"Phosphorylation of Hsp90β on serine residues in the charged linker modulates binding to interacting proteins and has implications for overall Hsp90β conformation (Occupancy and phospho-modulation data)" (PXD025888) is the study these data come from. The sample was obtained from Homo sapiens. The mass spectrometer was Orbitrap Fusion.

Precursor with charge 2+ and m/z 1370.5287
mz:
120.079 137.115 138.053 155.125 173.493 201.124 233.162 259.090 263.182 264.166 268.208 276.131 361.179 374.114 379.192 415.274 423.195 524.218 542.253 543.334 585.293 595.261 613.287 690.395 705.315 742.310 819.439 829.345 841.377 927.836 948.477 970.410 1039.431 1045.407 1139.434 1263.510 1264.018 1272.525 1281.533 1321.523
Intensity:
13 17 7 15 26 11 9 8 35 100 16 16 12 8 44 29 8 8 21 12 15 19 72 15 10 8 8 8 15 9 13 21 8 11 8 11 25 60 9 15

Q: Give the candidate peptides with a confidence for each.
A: R[+10.0083]PDYAPMES[+79.9663]S[+79.9663]DEEDEEFQFIK[+8.0142], 99%

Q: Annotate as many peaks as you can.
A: y1 +K[+8.0142] (155.125) | y2 +I (268.208) | y3 +F (415.274) | y4 +Q (543.334) | y5 +F (690.395) | y6 +E (819.439) | y7 +E (948.477) | b2 +R[+10.0083]P (264.166) | b3 +D (379.192) | b4 +Y (542.253) | b5 +A (613.287) | b7 +PM (841.377) | b8 +E (970.410) | y1-H2O (137.115) | b3-H2O (361.179) | b9-H3PO4 (1039.431) | a5 (585.293) | prec-H3PO4++ (1321.523) | internal EE (259.090) | internal FQ (276.131) | internal DEE (374.114) | internal FQF (423.195) | imm. F (120.079)

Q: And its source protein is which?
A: Microfibrillar-associated protein 1 (MFAP1, P55081), residues 44 to 64.

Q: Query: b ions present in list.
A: b2, b3, b4, b5, b7 and b8.